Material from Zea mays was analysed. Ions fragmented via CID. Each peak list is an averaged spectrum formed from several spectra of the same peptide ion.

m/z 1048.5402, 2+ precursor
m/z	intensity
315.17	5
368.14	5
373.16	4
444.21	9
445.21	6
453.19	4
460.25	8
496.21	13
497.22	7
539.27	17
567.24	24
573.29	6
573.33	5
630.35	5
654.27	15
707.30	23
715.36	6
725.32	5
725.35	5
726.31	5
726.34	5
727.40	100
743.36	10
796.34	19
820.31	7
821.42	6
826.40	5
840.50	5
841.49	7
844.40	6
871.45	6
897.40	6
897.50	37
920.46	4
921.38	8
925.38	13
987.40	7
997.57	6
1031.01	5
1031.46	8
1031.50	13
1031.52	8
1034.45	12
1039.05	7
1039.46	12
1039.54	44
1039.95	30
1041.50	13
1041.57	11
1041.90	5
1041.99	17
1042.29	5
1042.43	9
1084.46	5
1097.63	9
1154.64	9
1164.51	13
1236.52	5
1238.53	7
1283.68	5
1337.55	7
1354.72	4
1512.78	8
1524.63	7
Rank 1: QQQQASAAEGTVGLPGIDLGR, very strong
PTMs: none
Molecular formula: C87H146N28O32
Residues the ladder does not order: Q3-A5, S6-A7, T11-V12, G13-L14, D18-R21
Assigned peaks: 315.17: GTVG internal, 460.25: y4, 496.21: b4-17, 567.24: b5-17, 573.33: y5, 630.35: y6, 654.27: b6-17, 727.40: y7, 796.34: b8-17, 897.50: y9, 920.46: y19^2+, 925.38: b9-17, 1097.63: y11, 1154.64: y12, 1283.68: y13, 1354.72: y14, 1512.78: y16